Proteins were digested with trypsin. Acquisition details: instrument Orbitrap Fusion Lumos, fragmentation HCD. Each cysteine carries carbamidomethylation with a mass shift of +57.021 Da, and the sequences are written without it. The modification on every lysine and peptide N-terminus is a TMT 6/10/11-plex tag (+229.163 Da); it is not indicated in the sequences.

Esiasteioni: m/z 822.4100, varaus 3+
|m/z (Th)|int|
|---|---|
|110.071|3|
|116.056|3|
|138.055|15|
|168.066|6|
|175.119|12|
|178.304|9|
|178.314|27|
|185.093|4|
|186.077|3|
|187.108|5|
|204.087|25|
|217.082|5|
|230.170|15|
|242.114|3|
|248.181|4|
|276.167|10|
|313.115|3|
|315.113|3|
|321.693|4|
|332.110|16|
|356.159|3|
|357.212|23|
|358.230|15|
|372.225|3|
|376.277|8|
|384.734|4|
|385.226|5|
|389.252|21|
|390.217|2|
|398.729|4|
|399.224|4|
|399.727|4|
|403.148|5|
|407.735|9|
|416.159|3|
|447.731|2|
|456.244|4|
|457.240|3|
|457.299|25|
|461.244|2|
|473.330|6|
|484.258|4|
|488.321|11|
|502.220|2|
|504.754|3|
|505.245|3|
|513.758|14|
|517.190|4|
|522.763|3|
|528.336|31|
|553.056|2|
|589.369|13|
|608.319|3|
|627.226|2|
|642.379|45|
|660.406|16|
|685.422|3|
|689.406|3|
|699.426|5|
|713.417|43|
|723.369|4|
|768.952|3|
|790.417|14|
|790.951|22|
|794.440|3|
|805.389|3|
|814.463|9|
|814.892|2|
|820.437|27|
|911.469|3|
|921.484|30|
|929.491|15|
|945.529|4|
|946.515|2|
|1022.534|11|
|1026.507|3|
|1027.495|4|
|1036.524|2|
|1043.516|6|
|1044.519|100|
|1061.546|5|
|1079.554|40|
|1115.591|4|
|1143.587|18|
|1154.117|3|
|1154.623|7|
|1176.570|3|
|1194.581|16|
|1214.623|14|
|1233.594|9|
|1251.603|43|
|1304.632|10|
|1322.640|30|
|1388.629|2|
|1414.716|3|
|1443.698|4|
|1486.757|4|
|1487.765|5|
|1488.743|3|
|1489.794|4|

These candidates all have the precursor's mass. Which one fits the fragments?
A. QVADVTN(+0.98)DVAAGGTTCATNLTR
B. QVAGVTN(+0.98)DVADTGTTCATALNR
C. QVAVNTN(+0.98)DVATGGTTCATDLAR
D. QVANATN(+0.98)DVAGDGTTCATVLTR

D fits best. Counting the matched b and y ions gives 6 for A, 5 for B, 4 for C and 25 for D.

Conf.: almost certain, 99%
Peaks accounted for: 175.119 -> y1; 217.082 -> int TN(+0.98); 230.170 -> cleaved tag; 276.167 -> y2; 332.110 -> int TN(+0.98)D; 358.230 -> b1; 372.225 -> y3-NH3; 389.252 -> y3; 403.148 -> int ATN(+0.98)D; 457.299 -> b2; 461.244 -> y8²⁺; 488.321 -> y4; 528.336 -> b3; 589.369 -> y5; 642.379 -> b4; 660.406 -> y6; 685.422 -> a5; 713.417 -> b5; 814.463 -> b6; 820.437 -> y7; 921.484 -> y8; 929.491 -> b7; 1022.534 -> y9; 1026.507 -> b8-H2O; 1027.495 -> b8-NH3; 1044.519 -> b8; 1061.546 -> y10-H2O; 1079.554 -> y10; 1115.591 -> a9; 1143.587 -> b9; 1176.570 -> y11-H2O; 1194.581 -> y11; 1214.623 -> b10; 1233.594 -> y12-H2O; 1251.603 -> y12; 1304.632 -> y13-H2O; 1322.640 -> y13; 1443.698 -> b13